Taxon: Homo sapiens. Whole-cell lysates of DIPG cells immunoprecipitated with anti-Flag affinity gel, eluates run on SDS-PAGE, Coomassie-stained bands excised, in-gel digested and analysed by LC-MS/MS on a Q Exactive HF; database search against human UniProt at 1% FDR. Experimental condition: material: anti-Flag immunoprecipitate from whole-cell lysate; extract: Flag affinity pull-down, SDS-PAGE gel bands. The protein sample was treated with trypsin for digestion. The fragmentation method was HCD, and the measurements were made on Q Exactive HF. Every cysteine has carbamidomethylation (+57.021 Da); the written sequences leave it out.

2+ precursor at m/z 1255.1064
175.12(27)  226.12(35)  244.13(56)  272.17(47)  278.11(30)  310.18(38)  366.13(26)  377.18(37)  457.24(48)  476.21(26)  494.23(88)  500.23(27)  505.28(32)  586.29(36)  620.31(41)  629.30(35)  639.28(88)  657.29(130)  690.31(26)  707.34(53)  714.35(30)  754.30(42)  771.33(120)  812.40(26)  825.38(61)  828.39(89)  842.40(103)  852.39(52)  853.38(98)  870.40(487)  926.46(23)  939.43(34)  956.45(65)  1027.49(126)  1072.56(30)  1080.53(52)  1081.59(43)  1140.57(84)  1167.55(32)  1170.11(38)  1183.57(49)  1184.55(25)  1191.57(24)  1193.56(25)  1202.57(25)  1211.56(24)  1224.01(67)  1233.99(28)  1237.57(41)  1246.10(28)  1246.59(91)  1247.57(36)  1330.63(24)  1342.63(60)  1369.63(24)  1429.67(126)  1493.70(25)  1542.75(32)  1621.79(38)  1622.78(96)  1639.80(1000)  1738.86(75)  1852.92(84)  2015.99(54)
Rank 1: YSDKYNVPISSDIAQNQEFYK (secure)
Modifications: none | Elemental formula: C113H165N27O38 | Calculated mass: 2508.1809 Da | Mass error: +6.9 ppm | Intensity explained: 81% | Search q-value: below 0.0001 | Source protein: Isoform 7 of Forkhead box protein P1 (FOXP1, Q9H334-7) | Species: Homo sapiens | Precursor neutral mass: 2508.198 Da | Stretches of unproven order: Y1-D3, S11-D12, Y20-K21
Peak assignments: 310.18 y2 | 457.24 y3 | 586.29 y4 | 714.35 y5 | 828.39 y6 | 956.45 y7 | 1027.49 y8 | 1140.57 y9 | 1342.63 y11 | 1429.67 y12 | 1542.75 y13 | 1639.80 y14 | 1738.86 y15 | 1852.92 y16 | 2015.99 y17 | 366.13 b3 | 494.23 b4 | 657.29 b5 | 771.33 b6 | 870.40 b7 | 1080.53 b9 | 1369.63 b12 | 1621.79 y14-H2O | 1622.78 y14-NH3 | 476.21 b4-H2O | 639.28 b5-H2O | 754.30 b6-NH3 | 852.39 b7-H2O | 853.38 b7-NH3 | 1237.57 b11-NH3 | 629.30 a5 | 842.40 a7 | 1246.10 precursor-H2O²⁺ | 1246.59 precursor-NH3²⁺ | 244.13 int(DK) | 278.11 int(YN) | 377.18 int(YNV) | 500.23 int(PISSD) | 505.28 int(KYNV)